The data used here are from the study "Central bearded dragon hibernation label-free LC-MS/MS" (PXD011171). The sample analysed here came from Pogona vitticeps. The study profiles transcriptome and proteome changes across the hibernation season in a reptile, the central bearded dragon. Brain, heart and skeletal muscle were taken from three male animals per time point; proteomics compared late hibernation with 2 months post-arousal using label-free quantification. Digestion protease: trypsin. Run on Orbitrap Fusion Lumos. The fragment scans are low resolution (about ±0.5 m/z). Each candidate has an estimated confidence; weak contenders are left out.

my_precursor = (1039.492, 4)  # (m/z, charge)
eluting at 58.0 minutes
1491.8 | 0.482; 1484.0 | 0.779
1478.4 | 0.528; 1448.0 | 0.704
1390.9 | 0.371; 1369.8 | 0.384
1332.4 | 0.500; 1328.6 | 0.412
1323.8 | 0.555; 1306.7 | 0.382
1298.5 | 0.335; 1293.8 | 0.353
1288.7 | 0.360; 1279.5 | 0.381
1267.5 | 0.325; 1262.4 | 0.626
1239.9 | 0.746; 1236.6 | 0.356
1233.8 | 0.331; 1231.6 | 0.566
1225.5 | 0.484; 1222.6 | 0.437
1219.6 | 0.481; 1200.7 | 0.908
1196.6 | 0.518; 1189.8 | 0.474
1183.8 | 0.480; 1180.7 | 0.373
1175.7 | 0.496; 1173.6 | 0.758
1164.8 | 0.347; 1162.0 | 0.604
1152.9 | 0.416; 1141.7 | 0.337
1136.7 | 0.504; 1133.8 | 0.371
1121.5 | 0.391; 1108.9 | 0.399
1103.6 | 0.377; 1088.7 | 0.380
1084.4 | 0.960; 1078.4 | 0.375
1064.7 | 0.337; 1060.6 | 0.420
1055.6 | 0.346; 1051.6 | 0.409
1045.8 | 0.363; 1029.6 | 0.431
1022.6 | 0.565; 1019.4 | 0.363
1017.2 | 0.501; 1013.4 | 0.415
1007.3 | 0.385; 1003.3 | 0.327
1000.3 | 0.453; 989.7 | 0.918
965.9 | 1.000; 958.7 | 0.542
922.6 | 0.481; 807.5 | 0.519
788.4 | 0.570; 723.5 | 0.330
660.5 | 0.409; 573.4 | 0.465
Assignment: VKEFGISPSDIPFSQGSGSRSDLSPSYEYDDFSPSITR
Confidence: 90%
Other contenders: -
Backbone bonds with an ion: 14 of 37
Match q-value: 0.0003
Protein's organism: Pogona vitticeps
Neutral mass: 4153.939 Da
Stretches of unproven order: V1-D10, P12-F13, S14-Q15, S17-G18, S19-L23, S24-P25, Y27-E28, Y29-D30, P34-R38
What each peak is:
- 573.4: y5
- 660.5: y6
- 807.5: y7
- 922.6: y8
- 1060.6: b10
- 1162.0: y20^2
- 1173.6: b11
- 1196.6: b23^2
- 1200.7: y10
- 1233.8: y22^2
- 1262.4: y23^2
- 1288.7: b25^2
- 1332.4: b26^2
- 1369.8: y25^2
- 1478.4: b28^2
- 1491.8: y27^2